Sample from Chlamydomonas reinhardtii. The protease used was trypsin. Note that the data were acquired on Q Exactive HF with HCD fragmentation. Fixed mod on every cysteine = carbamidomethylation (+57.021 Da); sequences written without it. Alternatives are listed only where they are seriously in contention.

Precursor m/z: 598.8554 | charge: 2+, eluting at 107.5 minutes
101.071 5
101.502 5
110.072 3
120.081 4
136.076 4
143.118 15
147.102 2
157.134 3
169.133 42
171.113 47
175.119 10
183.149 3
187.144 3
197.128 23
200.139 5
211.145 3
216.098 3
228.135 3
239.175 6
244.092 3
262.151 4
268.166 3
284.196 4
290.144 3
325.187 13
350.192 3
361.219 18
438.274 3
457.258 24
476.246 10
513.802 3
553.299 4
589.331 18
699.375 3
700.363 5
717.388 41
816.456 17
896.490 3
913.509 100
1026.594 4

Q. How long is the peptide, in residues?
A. 11 residues in total.

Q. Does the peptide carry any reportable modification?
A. The answer is no.

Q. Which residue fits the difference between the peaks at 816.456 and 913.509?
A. The peaks are 97.053 apart, matching proline (P) with residue mass 97.053.

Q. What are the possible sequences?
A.
1. VAIPVQLDVSR, probability 0.99

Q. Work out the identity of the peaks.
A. {"y1+": 175.119, "y2+": 262.151, "y3+": 361.219, "y4+": 476.246, "y5+": 589.331, "y6+": 717.388, "y7+": 816.456, "y8+": 913.509, "y8++": 457.258, "y9+": 1026.594, "y9++": 513.802, "b2+": 171.113, "b3+": 284.196, "y6-H2O+": 699.375, "y6-NH3+": 700.363, "y6-H2O++": 350.192, "y8-NH3+": 896.490, "a2+": 143.118, "internal-PV-CO": 169.133, "internal-IP-CO": 183.149, "internal-PV": 197.128, "internal-VQ-CO": 200.139, "internal-IP": 211.145, "internal-VQ": 228.135, "internal-PVQ": 325.187, "internal-IPVQ": 438.274, "internal-PVQLD": 553.299, "Imm-Q": 101.071}

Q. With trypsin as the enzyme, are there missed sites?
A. None present.

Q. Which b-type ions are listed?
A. b2 and b3.